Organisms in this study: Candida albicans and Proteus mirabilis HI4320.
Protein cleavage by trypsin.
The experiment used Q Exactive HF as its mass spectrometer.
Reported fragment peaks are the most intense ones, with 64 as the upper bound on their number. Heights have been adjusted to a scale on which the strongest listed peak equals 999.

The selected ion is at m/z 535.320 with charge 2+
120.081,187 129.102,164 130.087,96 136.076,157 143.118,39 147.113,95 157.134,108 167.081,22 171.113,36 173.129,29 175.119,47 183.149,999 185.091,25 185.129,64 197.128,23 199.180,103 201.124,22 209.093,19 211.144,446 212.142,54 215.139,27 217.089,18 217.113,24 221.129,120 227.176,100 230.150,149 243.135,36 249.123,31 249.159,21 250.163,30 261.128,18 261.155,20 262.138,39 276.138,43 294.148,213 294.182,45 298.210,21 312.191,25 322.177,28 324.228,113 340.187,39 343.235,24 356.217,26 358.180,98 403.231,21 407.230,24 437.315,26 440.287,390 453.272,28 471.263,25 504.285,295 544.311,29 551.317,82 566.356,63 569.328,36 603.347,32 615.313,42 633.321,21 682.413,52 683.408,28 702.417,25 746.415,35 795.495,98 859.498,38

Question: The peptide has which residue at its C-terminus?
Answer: It is lysine (K).

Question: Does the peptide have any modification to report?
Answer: Yes, it is modified: oxidation on M8.

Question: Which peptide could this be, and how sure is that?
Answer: PILLEPIM[Oxidation]K
Match confidence: 99%

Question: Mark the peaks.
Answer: 183.149 = a2; 211.144 = b2; 440.287 = y4-CH4SO; 504.285 = y4; 294.148 = y2; 129.102 = y1-H2O; 230.150 = y2-CH4SO; 324.228 = b3; 199.180 = IL-CO internal; 227.176 = IL internal; 358.180 = PIM[Oxidation] internal; 795.495 = y7-CH4SO; 130.087 = y1-NH3; 147.113 = y1; 566.356 = b5; 682.413 = y6-CH4SO; 276.138 = y2-H2O; 615.313 = y5-H2O; 340.187 = LEP internal; 859.498 = y7; 243.135 = LE internal; 569.328 = y5-CH4SO; 746.415 = y6; 322.177 = LEP-H2O internal; 453.272 = LLEP internal; 215.139 = LE-CO internal; 356.217 = LLE internal; 437.315 = b4; 407.230 = y3; 343.235 = y3-CH4SO; 633.321 = y5; 261.128 = IM[Oxidation] internal

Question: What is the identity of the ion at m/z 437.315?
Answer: m/z: 437.315 | Ion: b4 | Description: the first 4 residues (PILL), charge 1+

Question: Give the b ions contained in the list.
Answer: b2, b3, b4 and b5.

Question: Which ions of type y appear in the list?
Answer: y1, y2, y3, y4, y5, y6 and y7.

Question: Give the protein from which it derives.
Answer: Elongation factor G (fusA, B4EYV7, Proteus mirabilis), residues 609 to 617.